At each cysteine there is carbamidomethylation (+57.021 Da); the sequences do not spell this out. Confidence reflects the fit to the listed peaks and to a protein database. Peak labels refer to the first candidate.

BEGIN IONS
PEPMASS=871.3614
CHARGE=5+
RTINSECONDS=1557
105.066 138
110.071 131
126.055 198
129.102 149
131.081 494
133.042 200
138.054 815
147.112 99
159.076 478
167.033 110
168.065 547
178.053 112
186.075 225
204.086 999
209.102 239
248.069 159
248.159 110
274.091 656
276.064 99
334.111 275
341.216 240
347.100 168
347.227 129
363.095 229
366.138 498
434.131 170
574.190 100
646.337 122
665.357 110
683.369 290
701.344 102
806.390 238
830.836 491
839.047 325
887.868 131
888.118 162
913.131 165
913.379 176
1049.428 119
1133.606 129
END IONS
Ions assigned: {"110.071": "imm(H)", "129.102": "y1-18", "131.081": "a2", "133.042": "imm(C(cam))", "147.112": "y1", "159.076": "b2", "248.159": "y2", "347.227": "y3", "574.190": "b6-18", "646.337": "y6", "1049.428": "y26(3+)"}
Suggested sequence: SASCDALTGACLNCQENSKGDHCEECKEGFYQSPDVTK
Match probability: 60%
Lower-ranked matches: none of these (prob. 40%)

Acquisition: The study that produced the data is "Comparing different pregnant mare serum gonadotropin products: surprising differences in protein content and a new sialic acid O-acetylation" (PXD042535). The sample comes from Equus caballus. The study compares the protein composition and the site-specific N-glycosylation of four commercial pregnant mare serum gonadotropin (equine chorionic gonadotropin) products by proteomics. Each product is one run, analysed for protein identification and glycopeptides. Recorded for this sample: material: pregnant mare serum gonadotropin product; product: company A. Protein digestion was performed with trypsin. The instrument used was Q Exactive.